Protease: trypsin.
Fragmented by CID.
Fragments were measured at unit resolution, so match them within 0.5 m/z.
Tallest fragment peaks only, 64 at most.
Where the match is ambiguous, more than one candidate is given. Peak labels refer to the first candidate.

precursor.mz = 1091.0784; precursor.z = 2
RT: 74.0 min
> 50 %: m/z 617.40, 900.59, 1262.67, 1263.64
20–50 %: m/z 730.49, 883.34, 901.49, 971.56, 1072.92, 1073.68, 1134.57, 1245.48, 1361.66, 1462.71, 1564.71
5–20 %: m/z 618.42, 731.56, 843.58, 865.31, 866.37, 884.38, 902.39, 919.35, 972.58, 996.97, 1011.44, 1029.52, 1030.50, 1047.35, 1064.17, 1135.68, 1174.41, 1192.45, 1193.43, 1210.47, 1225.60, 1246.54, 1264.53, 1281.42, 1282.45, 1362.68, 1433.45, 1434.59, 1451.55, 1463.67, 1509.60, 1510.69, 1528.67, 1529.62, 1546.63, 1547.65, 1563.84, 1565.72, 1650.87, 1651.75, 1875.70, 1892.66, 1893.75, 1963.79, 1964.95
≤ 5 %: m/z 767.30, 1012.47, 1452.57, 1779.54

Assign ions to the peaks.
617.40	y6
730.49	y7 +I
843.58	y8 +L
900.59	y9 +G
971.56	y10 +A
1134.57	y11 +Y
1262.67	y12 +Q
1361.66	y13 +V
1462.71	y14 +T
1563.84	y15 +T
1650.87	y16 +S
996.97	y19++ +LDN
919.35	b9
1047.35	b10 +Q
1210.47	b11 +Y
1281.42	b12 +A
1451.55	b14 +GL
1564.71	b15 +I
1892.66	b18 +SQL
1963.79	b19 +A
1029.52	b10-H2O
1192.45	b11-H2O
1434.59	b14-NH3
1546.63	b15-H2O
1875.70	b18-NH3
883.34	y9-NH3 or y17++
731.56	y7 13C
972.58	y10 13C
1135.68	y11 13C
1263.64	y12 13C
1282.45	b12 13C
1362.68	y13 13C
1452.57	b14 13C
1463.67	y14 13C
1547.65	b15-H2O 13C
1565.72	b15 13C
1893.75	b18 13C
1964.95	b19 13C

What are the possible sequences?
STLDNSTTVQYAGLISQLAAK - almost certain, 99%

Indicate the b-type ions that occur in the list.
b9, b10, b11, b12, b14, b15, b18 and b19.

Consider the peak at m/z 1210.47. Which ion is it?
What appears at m/z 1210.47 is b11, namely the first 11 residues (STLDNSTTVQY), charge 1+.

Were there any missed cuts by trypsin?
There are none.